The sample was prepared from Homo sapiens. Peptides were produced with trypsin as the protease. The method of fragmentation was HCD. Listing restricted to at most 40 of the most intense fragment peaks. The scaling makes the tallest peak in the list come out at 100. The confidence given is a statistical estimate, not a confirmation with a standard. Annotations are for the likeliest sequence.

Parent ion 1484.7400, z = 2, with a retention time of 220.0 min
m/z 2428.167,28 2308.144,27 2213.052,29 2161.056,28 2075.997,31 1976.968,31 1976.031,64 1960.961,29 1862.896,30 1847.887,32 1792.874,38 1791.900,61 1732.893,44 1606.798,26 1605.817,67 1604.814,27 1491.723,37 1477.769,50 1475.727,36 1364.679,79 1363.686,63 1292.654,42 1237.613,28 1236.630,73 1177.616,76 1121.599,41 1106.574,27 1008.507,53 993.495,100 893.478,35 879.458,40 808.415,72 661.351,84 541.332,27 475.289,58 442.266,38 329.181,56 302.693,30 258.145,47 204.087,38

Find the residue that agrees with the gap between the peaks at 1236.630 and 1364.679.
Subtraction gives 128.049, which matches the residue mass of glutamine (Q) (128.059).

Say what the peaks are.
258.145,b3
329.181,b4
442.266,b5
475.289,y4
541.332,b6
661.351,y6
808.415,y7
879.458,y8
893.478,b9
993.495,y9
1008.507,b10
1106.574,y10
1121.599,b11
1177.616,y11
1236.630,b12
1292.654,y12
1363.686,y13
1364.679,b13
1475.727,p-H2O++
1477.769,b14
1491.723,y14
1604.814,y15
1605.817,b15
1732.893,y16
1791.900,b17
1847.887,y17
1862.896,b18
1960.961,y18
1976.031,b19
2075.997,y19
2161.056,b21
2213.052,y20
2308.144,b22
2428.167,y22

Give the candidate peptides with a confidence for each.
SGLAIVSQHDLDQLQADAINAFGESLQK (prob. 90%)